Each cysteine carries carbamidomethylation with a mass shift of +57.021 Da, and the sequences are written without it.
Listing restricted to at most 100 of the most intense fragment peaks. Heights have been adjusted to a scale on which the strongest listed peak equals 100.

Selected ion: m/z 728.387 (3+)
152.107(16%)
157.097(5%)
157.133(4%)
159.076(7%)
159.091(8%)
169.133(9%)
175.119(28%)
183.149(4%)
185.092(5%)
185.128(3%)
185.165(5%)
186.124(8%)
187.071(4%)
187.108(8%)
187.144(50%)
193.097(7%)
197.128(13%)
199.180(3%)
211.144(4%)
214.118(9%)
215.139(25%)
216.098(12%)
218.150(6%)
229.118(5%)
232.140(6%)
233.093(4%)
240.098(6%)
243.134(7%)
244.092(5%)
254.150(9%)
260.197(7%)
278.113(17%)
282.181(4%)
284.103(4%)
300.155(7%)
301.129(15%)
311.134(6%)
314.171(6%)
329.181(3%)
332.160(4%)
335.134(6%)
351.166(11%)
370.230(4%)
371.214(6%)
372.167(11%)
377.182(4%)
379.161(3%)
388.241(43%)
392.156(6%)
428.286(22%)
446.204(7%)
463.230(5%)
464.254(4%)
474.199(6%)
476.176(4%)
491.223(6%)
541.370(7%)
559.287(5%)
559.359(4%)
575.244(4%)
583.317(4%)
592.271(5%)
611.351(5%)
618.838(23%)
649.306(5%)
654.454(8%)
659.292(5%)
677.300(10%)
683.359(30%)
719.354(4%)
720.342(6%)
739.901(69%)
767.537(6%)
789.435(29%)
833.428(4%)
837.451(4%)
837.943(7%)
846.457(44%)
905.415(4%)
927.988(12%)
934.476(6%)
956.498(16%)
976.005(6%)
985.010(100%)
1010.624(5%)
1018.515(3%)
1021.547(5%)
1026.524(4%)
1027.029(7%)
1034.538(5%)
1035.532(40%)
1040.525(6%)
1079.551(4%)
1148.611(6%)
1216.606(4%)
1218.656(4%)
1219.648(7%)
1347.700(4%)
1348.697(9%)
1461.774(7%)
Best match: LTGGYNVIEALTTLAYDGRR, probability 99%
Mods: none; Calculated monoisotopic mass: 2182.1382 Da; Protein: Exported protein (VSAL_I1069, B6EIW0); Position in protein: 129-148
Fragment matches: int(AL-CO) = 157.13; int(TG) = 159.08; y1+ = 175.12; int(AL) = 185.13; int(NV-CO) = 186.12; a2+ = 187.14; b2-H2O+ = 197.13; int(NV) = 214.12; b2+ = 215.14; int(TGG) = 216.10; y4-H2O++ = 243.13; b3-H2O+ = 254.15; int(YN) = 278.11; int(IEA) = 314.17; b4+ = 329.18; int(GYN) = 335.13; y3-H2O+ = 370.23; y3-NH3+ = 371.21; int(YNV) = 377.18; int(TGGY) = 379.16; y3+ = 388.24; int(GGYN) = 392.16; y10++ = 583.32; y11++ = 618.84; y5-NH3+ = 649.31; y12++ = 683.36; y6-H2O+ = 719.35; y6-NH3+ = 720.34; y13++ = 739.90; y14++ = 789.44; y7-NH3+ = 833.43; y15-H2O++ = 837.45; y15-NH3++ = 837.94; y15++ = 846.46; y16++ = 927.99; y8-NH3+ = 934.48; y17++ = 956.50; y18-H2O++ = 976.01; y18++ = 985.01; b10+ = 1018.52; y19-H2O++ = 1026.52; y19-NH3++ = 1027.03; y9-H2O+ = 1034.54; y19++ = 1035.53; y10-NH3+ = 1148.61; y11-H2O+ = 1218.66; y11-NH3+ = 1219.65; y12-H2O+ = 1347.70; y13-NH3+ = 1461.77

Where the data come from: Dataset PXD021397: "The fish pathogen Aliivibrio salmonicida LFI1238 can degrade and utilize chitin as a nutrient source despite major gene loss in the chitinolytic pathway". The sample analysed here came from Aliivibrio salmonicida LFI1238. Sample details: strain: LFI1238; medium: minimal medium with 1% beta-chitin as sole carbon source; time: mid-exponential phase. Proteins were cut into peptides with trypsin. The instrument was Q Exactive, and the fragmentation method was HCD.